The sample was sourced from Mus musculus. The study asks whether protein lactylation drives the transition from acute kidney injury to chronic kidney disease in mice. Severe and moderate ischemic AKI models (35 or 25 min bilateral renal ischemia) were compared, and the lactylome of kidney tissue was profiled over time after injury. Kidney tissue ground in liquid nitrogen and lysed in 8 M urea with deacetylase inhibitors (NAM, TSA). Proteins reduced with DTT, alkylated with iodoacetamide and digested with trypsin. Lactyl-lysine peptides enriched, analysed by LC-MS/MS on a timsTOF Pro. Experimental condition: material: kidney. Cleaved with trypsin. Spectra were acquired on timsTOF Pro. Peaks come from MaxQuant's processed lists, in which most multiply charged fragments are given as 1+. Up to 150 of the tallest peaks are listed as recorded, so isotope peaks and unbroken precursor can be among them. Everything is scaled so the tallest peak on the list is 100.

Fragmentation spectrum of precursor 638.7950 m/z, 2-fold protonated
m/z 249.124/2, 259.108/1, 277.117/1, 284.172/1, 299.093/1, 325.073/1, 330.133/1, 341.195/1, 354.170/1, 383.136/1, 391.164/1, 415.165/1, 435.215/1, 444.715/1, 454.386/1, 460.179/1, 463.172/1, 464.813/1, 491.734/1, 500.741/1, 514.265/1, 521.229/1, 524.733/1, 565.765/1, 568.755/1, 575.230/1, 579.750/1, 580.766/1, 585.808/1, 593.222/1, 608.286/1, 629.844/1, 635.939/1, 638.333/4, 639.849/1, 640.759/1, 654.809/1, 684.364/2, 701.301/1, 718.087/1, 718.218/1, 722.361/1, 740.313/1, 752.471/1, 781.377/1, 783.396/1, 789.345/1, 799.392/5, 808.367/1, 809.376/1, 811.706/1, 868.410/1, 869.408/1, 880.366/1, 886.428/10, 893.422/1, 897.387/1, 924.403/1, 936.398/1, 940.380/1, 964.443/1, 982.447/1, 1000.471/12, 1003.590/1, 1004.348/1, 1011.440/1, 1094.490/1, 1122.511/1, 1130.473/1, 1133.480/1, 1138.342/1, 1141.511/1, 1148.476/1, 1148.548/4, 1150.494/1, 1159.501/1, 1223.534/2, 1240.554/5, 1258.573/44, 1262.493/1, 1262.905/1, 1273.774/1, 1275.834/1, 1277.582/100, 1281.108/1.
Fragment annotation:
284.17 → y2 +HK
341.20 → y3 +G
684.36 → y5 +K(hib)E
799.39 → y6 +D
886.43 → y7 +S
1000.47 → y8 +N
500.74 → y8^2
277.12 → b2 +EF
391.16 → b3 +N
593.22 → b5 +SD
936.40 → b7 +K(hib)E
1130.47 → b9 +GH
781.38 → y6-H2O
868.41 → y7-H2O
869.41 → y7-NH3
982.45 → y8-H2O
491.73 → y8-H2O^2
565.77 → y9-NH3^2
259.11 → b2-H2O
460.18 → b4-H2O
789.35 → b6-H2O
249.12 → a2
Shortlist:
- EFNSDK(hib)EGHK | 0.80
Precursor neutral mass: 1275.575 Da